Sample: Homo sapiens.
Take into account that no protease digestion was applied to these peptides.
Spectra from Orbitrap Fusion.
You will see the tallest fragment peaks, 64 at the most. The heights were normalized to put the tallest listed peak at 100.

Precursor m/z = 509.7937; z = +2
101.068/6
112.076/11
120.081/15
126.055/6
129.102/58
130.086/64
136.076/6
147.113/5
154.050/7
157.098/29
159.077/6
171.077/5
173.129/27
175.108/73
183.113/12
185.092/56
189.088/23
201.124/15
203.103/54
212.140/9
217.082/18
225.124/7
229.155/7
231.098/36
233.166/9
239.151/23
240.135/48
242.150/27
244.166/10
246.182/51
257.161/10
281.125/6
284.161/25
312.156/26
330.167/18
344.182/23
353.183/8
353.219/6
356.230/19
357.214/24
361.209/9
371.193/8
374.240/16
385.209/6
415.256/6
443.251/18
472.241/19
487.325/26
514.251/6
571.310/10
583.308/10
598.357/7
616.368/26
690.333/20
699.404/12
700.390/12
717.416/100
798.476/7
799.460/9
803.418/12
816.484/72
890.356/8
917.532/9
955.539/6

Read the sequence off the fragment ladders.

The precursor at m/z 509.7937, charge 2+, has a neutral mass of 1017.573 Da.

Take water plus a proton (19.018) as the start and read the y series from the C-terminus:
y2 246.182: +227.164 = a gap consistent with K + V
y3 374.240: +128.058 = Q
y4 487.325: +113.085 = L/I
y5 616.368: +129.043 = E
y6 717.416: +101.048 = T
y7 816.484: +99.068 = V
y8 917.532: +101.048 = T
Interval from the last y ion to the full peptide (MH+): 101.05 = T

These singly charged ions give only part of the sequence: TTVTELQ[gap 227.164]. Read L as L or I.

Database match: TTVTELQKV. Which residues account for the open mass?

The gap of 227.164 is KV, calculated 227.163.
Its calculated mass is 1017.571 Da, and the precursor gives 1017.573.

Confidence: 99%
Peak assignments: 173.129 internal-TV-CO; 175.108 a2+; 183.113 internal-TV-H2O; 185.092 b2-H2O+; 201.124 internal-TV; 203.103 b2+; 229.155 y2-NH3+; 231.098 internal-TE; 242.150 internal-LQ; 244.166 y4++; 246.182 y2+; 257.161 internal-QK; 284.161 b3-H2O+; 312.156 internal-VTE-H2O; 330.167 internal-VTE; 344.182 internal-TEL; 353.183 internal-ELQ-H2O; 356.230 y3-H2O+; 357.214 y3-NH3+; 371.193 internal-ELQ; 374.240 y3+; 385.209 b4-H2O+; 443.251 internal-VTEL; 472.241 internal-TELQ; 487.325 y4+; 514.251 b5-H2O+; 598.357 y5-H2O+; 616.368 y5+; 699.404 y6-H2O+; 700.390 y6-NH3+; 717.416 y6+; 798.476 y7-H2O+; 799.460 y7-NH3+; 816.484 y7+; 917.532 y8+